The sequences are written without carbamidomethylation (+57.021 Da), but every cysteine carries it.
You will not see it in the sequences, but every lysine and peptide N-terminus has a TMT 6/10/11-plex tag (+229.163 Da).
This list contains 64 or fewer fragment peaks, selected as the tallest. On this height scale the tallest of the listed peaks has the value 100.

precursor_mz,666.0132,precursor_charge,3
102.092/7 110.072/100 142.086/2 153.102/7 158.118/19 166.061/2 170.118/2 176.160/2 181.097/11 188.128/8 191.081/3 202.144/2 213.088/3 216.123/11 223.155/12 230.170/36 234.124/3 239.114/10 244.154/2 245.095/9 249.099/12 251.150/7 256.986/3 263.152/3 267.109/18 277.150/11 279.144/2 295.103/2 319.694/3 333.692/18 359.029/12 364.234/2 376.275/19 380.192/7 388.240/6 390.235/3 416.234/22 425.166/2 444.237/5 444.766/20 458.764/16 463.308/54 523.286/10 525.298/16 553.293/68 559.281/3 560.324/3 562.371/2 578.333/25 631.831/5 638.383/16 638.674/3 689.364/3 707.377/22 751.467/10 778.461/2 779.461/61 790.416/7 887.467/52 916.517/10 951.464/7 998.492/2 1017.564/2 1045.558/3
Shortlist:
- GEHLLHEPM[+15.9949]EDSK, 99%
Monoisotopic mass: 1995.0137 Da; Precursor mass error: +2.0 ppm; Explained intensity: 79%; Source protein: Utrophin (Utrn, E9Q6R7); Position in protein: 1816-1828; Taxon: Mus musculus; Neutral mass: 1995.018 Da; Order not fixed by the main ion series: G1-E2, P8-M9
Explained peaks: 110.072 imm H, 553.293 b3, 779.461 b5, 463.308 y2, 887.467 y6-CH4SO, 230.170 cleaved tag, 578.333 y3, 416.234 b2, 707.377 y4, 376.275 y1, 333.692 b4++, 267.109 internal EH, 458.764 b6++, 525.298 a3, 223.155 y2-H2O++, 249.099 internal EH-H2O, 277.150 b3++, 523.286 b7++, 751.467 a5, 239.114 internal EH-CO, 916.517 b6, 245.095 internal PM[+15.9949], 251.150 internal HL, 790.416 y5-CH4SO, 380.192 internal EHL, 951.464 y6, 388.240 a2, 1045.558 b7, 689.364 y4-H2O, 560.324 y3-H2O, 390.235 b5++, 364.234 internal HLL, 1017.564 a7

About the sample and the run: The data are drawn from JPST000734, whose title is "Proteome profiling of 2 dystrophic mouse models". The sample analysed here came from Mus musculus. Sample details: strain: C57BL/6 background; material: tibialis anterior muscle; health: mixed: healthy and Duchenne muscular dystrophy models; multiplexed genotypes: wild type, mdx, mdx52 (3 mice each); fraction: IEF fraction 71. Digestion was done with trypsin. How were the spectra acquired? On Q Exactive, using HCD.